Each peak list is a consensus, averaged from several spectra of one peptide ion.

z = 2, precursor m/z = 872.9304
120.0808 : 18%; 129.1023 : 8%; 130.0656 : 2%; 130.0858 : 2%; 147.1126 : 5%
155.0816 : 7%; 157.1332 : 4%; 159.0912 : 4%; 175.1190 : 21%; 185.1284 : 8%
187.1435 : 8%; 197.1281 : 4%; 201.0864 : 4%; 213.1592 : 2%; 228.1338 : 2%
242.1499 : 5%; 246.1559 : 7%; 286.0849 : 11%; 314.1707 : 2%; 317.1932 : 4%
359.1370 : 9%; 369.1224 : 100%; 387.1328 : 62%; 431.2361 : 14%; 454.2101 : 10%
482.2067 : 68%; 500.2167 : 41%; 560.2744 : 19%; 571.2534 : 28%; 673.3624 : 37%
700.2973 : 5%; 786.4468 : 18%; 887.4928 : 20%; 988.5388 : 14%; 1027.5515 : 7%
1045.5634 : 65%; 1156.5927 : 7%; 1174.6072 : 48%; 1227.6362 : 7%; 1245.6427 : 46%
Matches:
* C[Pyro-carbamidomethyl]AATLAEGTTIIENAAR (high)
Modified residues: cyclised carbamidomethylation on C1 | Monoisotopic mass: 1743.8461 Da | Protein match: UDP-N-acetylglucosamine 1-carboxyvinyltransferase (murA, P0A749) | Position in protein: 171-187 | Species: Escherichia coli
Ions assigned: 157.1332 int. LA-CO, 175.1190 y1+, 185.1284 int. LA, 201.0864 int. AE, 246.1559 y2+, 286.0849 b3+, 314.1707 int. LAE, 317.1932 y3+, 359.1370 a4+, 369.1224 b4-H2O+, 387.1328 b4+, 431.2361 y4+, 482.2067 b5-H2O+, 500.2167 b5+, 560.2744 y5+, 571.2534 b6+, 673.3624 y6+, 700.2973 b7+, 786.4468 y7+, 887.4928 y8+, 988.5388 y9+, 1027.5515 y10-H2O+, 1045.5634 y10+, 1156.5927 y11-H2O+, 1174.6072 y11+, 1227.6362 y12-H2O+, 1245.6427 y12+

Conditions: Origin (species): Escherichia coli. The technique used to fragment the peptides was HCD.